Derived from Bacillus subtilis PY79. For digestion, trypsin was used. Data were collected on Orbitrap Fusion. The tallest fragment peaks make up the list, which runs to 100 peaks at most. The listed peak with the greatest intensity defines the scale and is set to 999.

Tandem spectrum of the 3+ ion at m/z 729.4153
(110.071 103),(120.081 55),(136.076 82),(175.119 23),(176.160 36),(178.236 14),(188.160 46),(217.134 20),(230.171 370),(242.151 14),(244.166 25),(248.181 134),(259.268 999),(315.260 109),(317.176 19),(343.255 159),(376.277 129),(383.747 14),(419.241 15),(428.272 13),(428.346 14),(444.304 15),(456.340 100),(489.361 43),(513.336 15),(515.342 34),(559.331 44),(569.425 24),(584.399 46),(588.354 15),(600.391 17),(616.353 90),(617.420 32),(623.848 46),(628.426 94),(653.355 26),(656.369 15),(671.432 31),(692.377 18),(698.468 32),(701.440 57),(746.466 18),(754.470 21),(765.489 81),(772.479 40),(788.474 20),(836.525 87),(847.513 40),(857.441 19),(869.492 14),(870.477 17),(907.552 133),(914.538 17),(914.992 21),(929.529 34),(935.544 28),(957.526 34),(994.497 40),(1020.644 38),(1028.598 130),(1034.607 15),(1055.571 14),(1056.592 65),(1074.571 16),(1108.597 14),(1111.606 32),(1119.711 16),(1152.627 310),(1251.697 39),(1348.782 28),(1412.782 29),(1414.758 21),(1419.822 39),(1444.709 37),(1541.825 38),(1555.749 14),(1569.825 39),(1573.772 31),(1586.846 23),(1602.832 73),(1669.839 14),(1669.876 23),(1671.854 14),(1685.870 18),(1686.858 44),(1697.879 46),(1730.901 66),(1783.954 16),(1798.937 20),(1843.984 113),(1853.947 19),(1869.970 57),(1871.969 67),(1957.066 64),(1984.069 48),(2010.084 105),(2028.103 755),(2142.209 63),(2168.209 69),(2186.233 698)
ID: [+229.1629]-LLQSTYVPWTEQLK[+229.1629] and a sodium ion in place of a proton (+21.982 Da), position not fixed by the fragments (90%)
Protein: Spore coat protein I (cotI, O34656); Protein positions: 217-230; Taxon: Bacillus subtilis; Observed mass: 2185.224 Da
Peaks accounted for:
376.277 y1
489.361 y2
617.420 y3
869.492 y5
1055.571 y6
1152.627 y7
1251.697 y8
1414.758 y9
1602.832 y11
1730.901 y12
1843.984 y13
343.255 b1
456.340 b2
584.399 b3
671.432 b4
772.479 b5
935.544 b6
1034.607 b7
1569.825 b11
1697.879 b12
600.391 y3-17
857.441 y12-17^2
754.470 b5-18
315.260 a1
428.346 a2
907.552 a6
1541.825 a11
1669.876 a12
2186.233 prec
136.076 Imm-Y
230.171 tag ion